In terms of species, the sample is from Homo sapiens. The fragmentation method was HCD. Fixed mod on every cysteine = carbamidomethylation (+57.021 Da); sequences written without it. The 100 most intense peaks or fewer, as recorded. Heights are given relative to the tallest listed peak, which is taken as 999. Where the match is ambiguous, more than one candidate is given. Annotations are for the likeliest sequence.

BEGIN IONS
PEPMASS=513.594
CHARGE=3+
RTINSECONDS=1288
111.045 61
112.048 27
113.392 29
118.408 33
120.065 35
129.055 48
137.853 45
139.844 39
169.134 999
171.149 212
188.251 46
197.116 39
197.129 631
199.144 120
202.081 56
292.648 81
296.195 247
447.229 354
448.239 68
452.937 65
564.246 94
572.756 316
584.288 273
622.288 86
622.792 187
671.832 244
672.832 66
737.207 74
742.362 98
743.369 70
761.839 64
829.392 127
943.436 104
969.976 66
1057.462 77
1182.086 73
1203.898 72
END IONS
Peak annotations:
- 447.229: y4
- 584.288: y5
- 292.648: y5++
- 742.362: y7
- 829.392: y8
- 943.436: y9
- 1057.462: y10
- 572.756: y11++
- 622.288: y12++
- 671.832: y13++
- 197.129: b2
- 296.195: b3
- 564.246: y11-NH3++
- 169.134: a2
- 171.149: internal VV-CO
- 199.144: internal VV
- 202.081: internal SN
- 743.369: y7 isotope
Peptide: PVVVSNNSSAHGSQR
Match probability: 99%
Competing matches: none found
Molecular formula: C62H103N23O23
Explained intensity: 79%
Backbone bonds with an ion: 9 of 14
Protein match: Pogo transposable element with ZNF domain (POGZ, Q7Z3K3)
Protein positions: 336-350
Protein's organism: Homo sapiens